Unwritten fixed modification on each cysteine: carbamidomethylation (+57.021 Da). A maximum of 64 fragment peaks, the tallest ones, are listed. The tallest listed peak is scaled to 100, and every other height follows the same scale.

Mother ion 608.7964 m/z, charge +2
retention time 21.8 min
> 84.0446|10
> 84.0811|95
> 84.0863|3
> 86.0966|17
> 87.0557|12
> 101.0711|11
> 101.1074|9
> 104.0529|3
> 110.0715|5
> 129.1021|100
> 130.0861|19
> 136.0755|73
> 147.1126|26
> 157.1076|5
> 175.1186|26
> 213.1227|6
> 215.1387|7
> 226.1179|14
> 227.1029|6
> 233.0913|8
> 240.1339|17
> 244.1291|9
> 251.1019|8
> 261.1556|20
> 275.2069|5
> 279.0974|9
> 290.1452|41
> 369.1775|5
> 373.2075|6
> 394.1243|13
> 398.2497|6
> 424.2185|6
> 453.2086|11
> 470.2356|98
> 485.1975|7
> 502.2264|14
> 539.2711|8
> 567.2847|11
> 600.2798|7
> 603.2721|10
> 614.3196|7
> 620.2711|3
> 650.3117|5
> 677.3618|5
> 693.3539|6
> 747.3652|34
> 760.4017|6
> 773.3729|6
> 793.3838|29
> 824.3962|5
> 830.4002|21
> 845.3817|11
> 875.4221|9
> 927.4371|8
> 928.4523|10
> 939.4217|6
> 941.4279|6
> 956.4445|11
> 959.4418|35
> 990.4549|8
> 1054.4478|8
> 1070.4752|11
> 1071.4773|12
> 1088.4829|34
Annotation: 175.1186 -> y1; 290.1452 -> y2; 502.2264 -> y4; 603.2721 -> y5; 773.3729 -> y7; 830.4002 -> y8; 959.4418 -> y9; 1088.4829 -> y10; 614.3196 -> b6; 927.4371 -> b9; 157.1076 -> y1-H2O; 485.1975 -> y4-NH3; 941.4279 -> y9-H2O; 1070.4752 -> y10-H2O; 240.1339 -> b2-H2O; 369.1775 -> b3-H2O; 101.1074 -> a1; 600.2798 -> precursor-NH3(2+); 84.0446 -> immonium E-H2O; 84.0811 -> immonium K-NH3; 86.0966 -> immonium L/I; 1071.4773 -> y10-H2O 13C
Match: KEEGGLTPDDR, probability 0.99
Mods: none
Molecular formula: C49H81N15O21
Monoisotopic mass: 1215.5731 Da
Error: +4.2 ppm
Share of listed intensity explained: 38%
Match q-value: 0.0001
Stretches of unproven order: G5-L6, P8-D9
Probably mixed in: YDDM(+15.99)AEAMKK (2+, m/z 609.26): 147.1126 -> y1; 275.2069 -> y2; 279.0974 -> b2; 394.1243 -> b3; 677.3618 -> y6; 824.3962 -> y7; 939.4217 -> y8; 1054.4478 -> y9

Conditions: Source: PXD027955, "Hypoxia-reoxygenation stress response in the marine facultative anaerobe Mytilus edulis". organism=Mytilus edulis. The sample: material: digestive gland mitochondria; extract: phosphoprotein enrichment; treatment: normoxic control. The protease here was trypsin. The data come from Q Exactive.